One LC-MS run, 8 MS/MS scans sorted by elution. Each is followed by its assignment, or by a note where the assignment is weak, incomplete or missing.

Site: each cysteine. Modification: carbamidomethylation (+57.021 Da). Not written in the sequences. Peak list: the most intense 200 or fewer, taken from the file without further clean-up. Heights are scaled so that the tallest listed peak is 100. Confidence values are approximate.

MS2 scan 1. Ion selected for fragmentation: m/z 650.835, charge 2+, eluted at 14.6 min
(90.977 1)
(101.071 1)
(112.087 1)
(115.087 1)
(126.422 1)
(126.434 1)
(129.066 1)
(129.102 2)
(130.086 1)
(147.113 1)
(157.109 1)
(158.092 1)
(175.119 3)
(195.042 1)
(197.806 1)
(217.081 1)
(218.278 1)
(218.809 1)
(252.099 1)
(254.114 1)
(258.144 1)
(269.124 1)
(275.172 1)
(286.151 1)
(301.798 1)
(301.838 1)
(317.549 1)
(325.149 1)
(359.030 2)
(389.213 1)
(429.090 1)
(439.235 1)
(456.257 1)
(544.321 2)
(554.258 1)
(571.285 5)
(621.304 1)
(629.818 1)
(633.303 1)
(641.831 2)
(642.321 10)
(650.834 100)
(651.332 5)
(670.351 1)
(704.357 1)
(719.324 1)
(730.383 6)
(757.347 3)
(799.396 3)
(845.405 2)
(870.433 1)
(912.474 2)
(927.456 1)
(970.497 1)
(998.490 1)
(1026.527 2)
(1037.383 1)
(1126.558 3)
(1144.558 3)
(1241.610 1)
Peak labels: none made
Peptide call: unknown
Observed mass: 1299.655 Da

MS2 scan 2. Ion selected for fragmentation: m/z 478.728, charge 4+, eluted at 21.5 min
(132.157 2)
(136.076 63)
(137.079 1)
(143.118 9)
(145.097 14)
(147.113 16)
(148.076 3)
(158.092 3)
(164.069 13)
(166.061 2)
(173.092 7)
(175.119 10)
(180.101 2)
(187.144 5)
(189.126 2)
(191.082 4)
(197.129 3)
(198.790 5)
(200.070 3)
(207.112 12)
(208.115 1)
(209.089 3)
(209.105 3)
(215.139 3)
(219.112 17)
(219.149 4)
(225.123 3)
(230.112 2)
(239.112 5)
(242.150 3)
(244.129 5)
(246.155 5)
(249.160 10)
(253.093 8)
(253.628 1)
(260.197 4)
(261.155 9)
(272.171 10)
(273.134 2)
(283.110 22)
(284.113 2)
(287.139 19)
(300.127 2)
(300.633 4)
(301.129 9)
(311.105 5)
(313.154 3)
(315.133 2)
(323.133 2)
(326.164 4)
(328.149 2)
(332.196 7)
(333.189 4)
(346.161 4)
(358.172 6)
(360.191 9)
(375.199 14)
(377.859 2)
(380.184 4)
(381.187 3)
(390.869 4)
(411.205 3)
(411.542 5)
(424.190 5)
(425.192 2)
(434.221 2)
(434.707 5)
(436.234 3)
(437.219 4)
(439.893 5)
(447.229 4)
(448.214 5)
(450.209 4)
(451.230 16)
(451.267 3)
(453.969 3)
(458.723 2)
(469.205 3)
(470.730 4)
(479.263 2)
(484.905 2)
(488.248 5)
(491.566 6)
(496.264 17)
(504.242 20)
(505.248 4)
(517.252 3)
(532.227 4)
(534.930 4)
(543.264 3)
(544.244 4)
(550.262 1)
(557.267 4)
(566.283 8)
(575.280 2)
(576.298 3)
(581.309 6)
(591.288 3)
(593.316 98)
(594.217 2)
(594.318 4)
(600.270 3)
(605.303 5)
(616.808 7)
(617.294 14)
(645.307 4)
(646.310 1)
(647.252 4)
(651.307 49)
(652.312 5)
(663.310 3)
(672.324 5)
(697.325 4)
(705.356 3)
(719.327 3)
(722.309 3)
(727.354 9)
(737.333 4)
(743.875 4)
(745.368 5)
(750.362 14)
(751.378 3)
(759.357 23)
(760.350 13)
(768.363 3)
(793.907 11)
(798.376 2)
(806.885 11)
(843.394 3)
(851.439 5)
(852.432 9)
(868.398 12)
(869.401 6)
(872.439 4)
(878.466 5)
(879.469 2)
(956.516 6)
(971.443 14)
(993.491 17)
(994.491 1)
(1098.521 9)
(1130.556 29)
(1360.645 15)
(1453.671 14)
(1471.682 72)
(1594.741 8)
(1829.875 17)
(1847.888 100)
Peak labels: none made
Peptide call: none found
Observed mass: 1910.883 Da

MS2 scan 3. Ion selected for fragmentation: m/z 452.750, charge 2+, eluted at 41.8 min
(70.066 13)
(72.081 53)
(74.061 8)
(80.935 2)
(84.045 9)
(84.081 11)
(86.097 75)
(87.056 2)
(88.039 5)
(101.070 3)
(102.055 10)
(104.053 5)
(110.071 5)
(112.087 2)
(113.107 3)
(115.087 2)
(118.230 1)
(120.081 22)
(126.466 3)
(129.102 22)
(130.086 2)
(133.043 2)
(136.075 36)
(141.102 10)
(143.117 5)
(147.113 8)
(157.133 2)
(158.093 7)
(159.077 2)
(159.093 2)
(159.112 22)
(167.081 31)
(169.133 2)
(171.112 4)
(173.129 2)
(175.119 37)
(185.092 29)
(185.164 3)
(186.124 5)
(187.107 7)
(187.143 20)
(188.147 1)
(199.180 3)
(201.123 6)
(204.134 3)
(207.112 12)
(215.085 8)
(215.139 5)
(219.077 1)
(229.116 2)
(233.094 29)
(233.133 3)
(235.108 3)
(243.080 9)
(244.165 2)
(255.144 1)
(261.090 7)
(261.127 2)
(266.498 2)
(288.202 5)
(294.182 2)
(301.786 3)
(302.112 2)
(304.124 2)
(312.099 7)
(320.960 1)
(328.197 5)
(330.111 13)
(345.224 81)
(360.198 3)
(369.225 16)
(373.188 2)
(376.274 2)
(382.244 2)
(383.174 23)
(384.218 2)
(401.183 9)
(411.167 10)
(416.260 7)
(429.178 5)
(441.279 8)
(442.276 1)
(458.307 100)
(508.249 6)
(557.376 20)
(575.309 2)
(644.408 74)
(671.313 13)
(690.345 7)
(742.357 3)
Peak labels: none made
Peptide call: no confident match
Observed mass: 903.485 Da

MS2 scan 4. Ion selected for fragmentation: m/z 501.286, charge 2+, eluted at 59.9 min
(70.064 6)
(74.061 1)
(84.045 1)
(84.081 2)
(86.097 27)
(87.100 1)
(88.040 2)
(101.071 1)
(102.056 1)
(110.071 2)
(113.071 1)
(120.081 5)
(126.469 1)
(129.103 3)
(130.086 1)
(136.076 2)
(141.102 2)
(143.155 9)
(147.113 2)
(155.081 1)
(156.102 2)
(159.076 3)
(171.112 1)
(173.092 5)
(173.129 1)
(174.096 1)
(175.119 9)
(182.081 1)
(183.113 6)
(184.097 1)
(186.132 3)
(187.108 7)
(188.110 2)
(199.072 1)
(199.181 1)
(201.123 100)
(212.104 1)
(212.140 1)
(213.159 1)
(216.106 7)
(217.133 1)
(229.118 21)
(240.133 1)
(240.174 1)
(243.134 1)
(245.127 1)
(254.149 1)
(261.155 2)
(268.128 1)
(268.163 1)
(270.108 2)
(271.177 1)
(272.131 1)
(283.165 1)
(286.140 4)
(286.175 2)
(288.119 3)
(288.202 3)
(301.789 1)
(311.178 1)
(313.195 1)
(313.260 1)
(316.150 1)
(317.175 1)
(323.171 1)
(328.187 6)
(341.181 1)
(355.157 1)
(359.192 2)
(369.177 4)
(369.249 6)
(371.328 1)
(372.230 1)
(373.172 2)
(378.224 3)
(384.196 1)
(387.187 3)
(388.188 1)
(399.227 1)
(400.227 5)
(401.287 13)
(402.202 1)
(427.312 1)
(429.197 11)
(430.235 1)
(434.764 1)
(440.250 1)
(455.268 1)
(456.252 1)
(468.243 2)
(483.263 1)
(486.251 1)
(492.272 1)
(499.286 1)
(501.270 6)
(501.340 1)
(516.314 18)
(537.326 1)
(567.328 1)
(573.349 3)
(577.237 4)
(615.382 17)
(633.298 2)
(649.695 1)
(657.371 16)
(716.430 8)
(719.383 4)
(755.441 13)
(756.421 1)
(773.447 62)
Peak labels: y1+ +R 175.119; y2+ +I 288.202; y5+ +IVD 615.382; b2+ +SI 201.123; b4+ +EG 387.187; y2-NH3+ 271.177; b2-H2O+ 183.113; b4-H2O+ 369.177; a2+ 173.129; a4+ 359.192; int(IVD) 328.187; int(EGIV) 399.227; imm. E-H2O 84.045; imm. L/I 86.097; imm. D 88.040; imm. E 102.056; imm. L/I isotope 87.100; b4+ isotope 388.188
Peptide call: SIEGIVDIR (long shot)
Observed mass: 1000.557 Da

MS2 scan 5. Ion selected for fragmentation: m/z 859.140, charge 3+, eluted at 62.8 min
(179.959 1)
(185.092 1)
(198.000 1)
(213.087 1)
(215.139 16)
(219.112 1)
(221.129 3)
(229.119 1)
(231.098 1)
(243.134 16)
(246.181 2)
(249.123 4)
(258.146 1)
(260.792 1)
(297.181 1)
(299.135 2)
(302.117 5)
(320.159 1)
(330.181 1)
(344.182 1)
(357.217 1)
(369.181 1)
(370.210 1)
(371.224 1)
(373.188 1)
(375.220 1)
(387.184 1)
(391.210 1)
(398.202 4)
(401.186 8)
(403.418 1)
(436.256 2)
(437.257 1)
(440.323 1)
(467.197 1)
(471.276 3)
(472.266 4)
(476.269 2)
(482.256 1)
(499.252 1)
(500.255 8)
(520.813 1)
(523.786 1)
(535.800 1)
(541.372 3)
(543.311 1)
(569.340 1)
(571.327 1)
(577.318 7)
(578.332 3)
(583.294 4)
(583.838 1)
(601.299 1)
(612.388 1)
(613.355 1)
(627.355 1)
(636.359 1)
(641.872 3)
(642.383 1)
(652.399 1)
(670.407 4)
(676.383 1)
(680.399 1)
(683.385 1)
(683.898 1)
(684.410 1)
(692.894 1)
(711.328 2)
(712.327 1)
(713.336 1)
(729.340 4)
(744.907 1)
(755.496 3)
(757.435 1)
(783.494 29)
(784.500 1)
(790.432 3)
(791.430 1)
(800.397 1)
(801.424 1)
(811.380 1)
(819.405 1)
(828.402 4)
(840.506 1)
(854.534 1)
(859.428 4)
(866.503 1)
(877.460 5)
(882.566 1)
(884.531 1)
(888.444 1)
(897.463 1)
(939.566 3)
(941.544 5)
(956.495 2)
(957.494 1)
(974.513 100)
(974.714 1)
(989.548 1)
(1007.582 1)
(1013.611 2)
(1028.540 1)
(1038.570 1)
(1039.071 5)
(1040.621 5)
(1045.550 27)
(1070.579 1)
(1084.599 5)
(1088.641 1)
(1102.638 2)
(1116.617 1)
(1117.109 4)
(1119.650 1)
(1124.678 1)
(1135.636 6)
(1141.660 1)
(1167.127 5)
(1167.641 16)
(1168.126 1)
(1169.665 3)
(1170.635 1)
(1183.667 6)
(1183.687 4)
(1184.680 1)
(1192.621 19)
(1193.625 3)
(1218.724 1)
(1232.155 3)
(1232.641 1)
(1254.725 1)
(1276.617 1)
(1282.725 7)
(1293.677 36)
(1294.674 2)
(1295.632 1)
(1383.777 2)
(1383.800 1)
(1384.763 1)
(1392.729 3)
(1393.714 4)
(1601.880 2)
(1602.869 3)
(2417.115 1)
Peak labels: none made
Peptide call: none found
Observed mass: 2574.398 Da

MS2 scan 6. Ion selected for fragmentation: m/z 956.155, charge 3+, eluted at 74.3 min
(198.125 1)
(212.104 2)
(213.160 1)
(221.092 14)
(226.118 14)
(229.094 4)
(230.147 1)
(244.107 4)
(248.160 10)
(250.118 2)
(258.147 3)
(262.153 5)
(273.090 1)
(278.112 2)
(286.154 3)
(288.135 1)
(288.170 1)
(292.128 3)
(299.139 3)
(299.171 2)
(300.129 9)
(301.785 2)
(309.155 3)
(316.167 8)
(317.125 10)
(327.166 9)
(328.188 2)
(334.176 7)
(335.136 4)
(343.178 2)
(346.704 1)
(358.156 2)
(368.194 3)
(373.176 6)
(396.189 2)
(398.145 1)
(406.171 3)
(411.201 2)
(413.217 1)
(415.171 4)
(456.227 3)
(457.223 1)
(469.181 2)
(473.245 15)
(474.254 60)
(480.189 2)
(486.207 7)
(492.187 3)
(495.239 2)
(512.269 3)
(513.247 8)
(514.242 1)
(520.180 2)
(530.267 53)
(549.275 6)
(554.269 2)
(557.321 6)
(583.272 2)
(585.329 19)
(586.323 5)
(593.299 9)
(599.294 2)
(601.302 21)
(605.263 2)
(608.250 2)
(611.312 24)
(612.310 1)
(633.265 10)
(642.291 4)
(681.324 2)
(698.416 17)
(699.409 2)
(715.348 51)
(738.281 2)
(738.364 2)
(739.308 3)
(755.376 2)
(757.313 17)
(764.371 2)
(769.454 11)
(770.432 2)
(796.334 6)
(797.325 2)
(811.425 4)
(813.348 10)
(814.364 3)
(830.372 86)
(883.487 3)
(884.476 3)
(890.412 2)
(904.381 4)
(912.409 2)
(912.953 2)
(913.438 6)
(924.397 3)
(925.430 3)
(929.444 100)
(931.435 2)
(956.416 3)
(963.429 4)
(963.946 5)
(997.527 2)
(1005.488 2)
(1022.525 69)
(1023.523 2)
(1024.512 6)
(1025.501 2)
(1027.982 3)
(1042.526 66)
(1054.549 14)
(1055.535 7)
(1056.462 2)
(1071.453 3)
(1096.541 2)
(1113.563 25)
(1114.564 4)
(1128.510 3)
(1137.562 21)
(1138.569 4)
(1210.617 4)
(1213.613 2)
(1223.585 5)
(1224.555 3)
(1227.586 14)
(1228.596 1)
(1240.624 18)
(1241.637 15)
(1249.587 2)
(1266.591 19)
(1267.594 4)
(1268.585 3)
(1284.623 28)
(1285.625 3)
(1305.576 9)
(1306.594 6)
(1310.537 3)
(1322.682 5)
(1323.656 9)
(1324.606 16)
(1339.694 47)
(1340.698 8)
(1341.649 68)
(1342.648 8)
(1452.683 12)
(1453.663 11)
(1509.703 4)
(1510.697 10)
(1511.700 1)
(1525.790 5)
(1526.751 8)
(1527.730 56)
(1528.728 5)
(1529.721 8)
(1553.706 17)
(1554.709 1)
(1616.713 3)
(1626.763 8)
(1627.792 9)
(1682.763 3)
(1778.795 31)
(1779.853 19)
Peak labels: none made
Peptide call: no reliable match
Observed mass: 2865.443 Da

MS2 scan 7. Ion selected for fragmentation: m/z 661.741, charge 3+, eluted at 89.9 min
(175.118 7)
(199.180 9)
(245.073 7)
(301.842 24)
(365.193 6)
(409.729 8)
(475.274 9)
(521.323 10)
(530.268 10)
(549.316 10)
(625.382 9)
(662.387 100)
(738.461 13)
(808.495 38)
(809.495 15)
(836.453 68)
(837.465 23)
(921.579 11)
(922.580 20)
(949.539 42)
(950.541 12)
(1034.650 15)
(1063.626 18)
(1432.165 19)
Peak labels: y7+ 808.495; y8+ +L 921.579; y9+ +L 1034.650; b8+ 836.453; b9+ +I 949.539; b9++ 475.274; b8-H2O++ 409.729; int(LNH) 365.193; y7+ isotope 809.495; b9+ isotope 950.541
Peptide call: VRPPAVSEILLALNHIIK (very likely)
Bond coverage: 4 of 17; Source protein: TPR repeat-containing protein (SMACR_07281, A0A8S8ZLY3); Position in protein: 814-831; Observed mass: 1982.201 Da

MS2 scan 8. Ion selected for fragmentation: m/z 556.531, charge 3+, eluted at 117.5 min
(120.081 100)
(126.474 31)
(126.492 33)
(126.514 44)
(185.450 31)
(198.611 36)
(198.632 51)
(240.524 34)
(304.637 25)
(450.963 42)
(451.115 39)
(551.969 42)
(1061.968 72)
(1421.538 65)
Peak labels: none made
Peptide call: no reliable match
Observed mass: 1666.571 Da

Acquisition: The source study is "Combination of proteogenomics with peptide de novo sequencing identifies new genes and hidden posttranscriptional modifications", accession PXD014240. Sample from Sordaria macrospora. Sample details: strain: R19027 (wild type); genotype: wild type; genome: PRJNA391581; material: mycelium; time: 7 days; medium: BMM liquid medium; method: trypsin digestion, pH 8. The proteins underwent trypsin digestion.